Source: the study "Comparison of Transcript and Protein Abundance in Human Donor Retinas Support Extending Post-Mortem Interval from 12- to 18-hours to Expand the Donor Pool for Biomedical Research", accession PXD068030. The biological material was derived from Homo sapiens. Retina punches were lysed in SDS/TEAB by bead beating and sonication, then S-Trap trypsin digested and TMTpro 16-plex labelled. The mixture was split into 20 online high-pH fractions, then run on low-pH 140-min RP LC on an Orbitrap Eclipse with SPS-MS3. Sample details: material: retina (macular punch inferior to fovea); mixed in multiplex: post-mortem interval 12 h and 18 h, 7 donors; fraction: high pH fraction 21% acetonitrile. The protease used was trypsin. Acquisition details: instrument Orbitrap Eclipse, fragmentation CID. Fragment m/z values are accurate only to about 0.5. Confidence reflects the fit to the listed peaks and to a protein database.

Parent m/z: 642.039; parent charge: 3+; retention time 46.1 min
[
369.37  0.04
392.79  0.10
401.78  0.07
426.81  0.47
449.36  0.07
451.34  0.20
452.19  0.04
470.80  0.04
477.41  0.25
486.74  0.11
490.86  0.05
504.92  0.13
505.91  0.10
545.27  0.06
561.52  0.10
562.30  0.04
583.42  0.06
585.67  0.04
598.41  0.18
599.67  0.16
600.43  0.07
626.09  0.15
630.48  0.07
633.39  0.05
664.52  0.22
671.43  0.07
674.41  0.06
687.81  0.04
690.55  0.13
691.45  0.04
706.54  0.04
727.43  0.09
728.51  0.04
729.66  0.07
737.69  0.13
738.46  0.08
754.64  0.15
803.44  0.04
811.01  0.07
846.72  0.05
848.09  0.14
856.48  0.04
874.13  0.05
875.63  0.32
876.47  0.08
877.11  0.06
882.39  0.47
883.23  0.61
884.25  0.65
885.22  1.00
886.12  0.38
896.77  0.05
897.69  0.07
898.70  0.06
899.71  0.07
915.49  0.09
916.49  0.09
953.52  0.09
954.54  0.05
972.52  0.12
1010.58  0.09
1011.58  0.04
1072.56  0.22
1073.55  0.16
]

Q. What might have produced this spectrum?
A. [TMTpro]-K[TMTpro]DGVLEEQIER, very high, 99%

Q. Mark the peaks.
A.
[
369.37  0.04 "unassigned"
392.79  0.10 "unassigned"
401.78  0.07 "unassigned"
426.81  0.47 "b2^2"
449.36  0.07 "unassigned"
451.34  0.20 "unassigned"
452.19  0.04 "unassigned"
470.80  0.04 "unassigned"
477.41  0.25 "unassigned"
486.74  0.11 "unassigned"
490.86  0.05 "unassigned"
504.92  0.13 "b4^2"
505.91  0.10 "unassigned"
545.27  0.06 "y4"
561.52  0.10 "b5^2"
562.30  0.04 "unassigned"
583.42  0.06 "unassigned"
585.67  0.04 "unassigned"
598.41  0.18 "unassigned"
599.67  0.16 "unassigned"
600.43  0.07 "unassigned"
626.09  0.15 "b6^2"
630.48  0.07 "unassigned"
633.39  0.05 "unassigned"
664.52  0.22 "unassigned"
671.43  0.07 "unassigned"
674.41  0.06 "y5"
687.81  0.04 "unassigned"
690.55  0.13 "b7^2"
691.45  0.04 "unassigned"
706.54  0.04 "unassigned"
727.43  0.09 "unassigned"
728.51  0.04 "unassigned"
729.66  0.07 "unassigned"
737.69  0.13 "b1"
738.46  0.08 "unassigned"
754.64  0.15 "b8^2"
803.44  0.04 "y6"
811.01  0.07 "b9^2"
846.72  0.05 "unassigned"
848.09  0.14 "unassigned"
856.48  0.04 "unassigned"
874.13  0.05 "unassigned"
875.63  0.32 "b10^2"
876.47  0.08 "unassigned"
877.11  0.06 "unassigned"
882.39  0.47 "unassigned"
883.23  0.61 "unassigned"
884.25  0.65 "unassigned"
885.22  1.00 "unassigned"
886.12  0.38 "unassigned"
896.77  0.05 "unassigned"
897.69  0.07 "unassigned"
898.70  0.06 "unassigned"
899.71  0.07 "unassigned"
915.49  0.09 "unassigned"
916.49  0.09 "y7"
953.52  0.09 "unassigned"
954.54  0.05 "unassigned"
972.52  0.12 "unassigned"
1010.58  0.09 "unassigned"
1011.58  0.04 "unassigned"
1072.56  0.22 "y9"
1073.55  0.16 "y9+i"
]

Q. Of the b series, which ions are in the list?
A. b1, b2, b4, b5, b6, b7, b8, b9 and b10.